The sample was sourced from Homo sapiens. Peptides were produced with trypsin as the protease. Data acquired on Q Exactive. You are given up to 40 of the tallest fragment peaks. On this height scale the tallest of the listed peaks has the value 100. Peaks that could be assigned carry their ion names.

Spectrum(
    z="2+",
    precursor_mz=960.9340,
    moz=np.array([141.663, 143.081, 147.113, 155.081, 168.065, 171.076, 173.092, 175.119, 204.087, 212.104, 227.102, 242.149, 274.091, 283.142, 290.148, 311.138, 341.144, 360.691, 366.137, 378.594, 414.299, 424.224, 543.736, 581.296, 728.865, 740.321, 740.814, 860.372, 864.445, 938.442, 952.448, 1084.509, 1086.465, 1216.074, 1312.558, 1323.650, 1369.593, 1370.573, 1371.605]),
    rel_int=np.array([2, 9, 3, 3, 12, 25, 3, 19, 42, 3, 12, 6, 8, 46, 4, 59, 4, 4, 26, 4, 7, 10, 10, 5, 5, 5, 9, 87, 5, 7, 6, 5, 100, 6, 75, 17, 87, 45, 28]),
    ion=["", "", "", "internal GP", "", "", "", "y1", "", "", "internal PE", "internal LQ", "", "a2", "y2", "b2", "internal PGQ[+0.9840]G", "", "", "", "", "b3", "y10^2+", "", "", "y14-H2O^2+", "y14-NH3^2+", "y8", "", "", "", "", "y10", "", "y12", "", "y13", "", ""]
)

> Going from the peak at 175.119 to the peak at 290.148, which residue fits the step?
The interval measures 115.029 and matches aspartate (D), residue mass 115.027.

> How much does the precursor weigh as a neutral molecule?
Result 1919.853 Da; calc: (m/z − 1.00728) × 2.

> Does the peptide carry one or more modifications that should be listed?
Reportable modification: yes; deamidation on Q12.

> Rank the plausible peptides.
  FYLQGPEPEPGQ[+0.9840]GTEDR	85%
  something unlisted	15%